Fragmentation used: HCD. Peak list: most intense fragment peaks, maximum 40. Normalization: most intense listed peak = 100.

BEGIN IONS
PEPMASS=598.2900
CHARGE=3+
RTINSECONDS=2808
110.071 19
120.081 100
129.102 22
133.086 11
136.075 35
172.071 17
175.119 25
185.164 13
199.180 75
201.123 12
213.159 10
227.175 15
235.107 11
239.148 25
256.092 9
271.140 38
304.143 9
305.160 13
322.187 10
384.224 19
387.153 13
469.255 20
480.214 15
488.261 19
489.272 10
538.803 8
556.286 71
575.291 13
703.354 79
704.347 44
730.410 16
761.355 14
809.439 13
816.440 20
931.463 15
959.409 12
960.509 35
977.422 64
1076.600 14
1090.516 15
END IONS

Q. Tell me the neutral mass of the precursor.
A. The neutral mass is 1791.848 Da, from (m/z − 1.00728) × 3.

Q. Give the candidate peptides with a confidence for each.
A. RPSFSEGTDLFSFFR (prob. 0.90)

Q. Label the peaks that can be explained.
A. 120.081: Imm-F | 703.354: y5 | 556.286: y4 | 977.422: b9 | 175.119: y1 | 469.255: y3 | 816.440: y6 | 488.261: b4 | 1090.516: b10 | 480.214: b9-H2O++ | 931.463: y7 | 761.355: b7 | 575.291: b5 | 305.160: y2-NH3 | 235.107: internal SF | 322.187: y2

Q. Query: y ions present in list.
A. y1, y2, y3, y4, y5, y6 and y7.

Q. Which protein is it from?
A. Alpha-2-macroglobulin-like protein 1 (A2ML1, A8K2U0), residues 662 to 676.

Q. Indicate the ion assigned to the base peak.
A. It is Imm-F at m/z 120.081: the immonium ion of phenylalanine.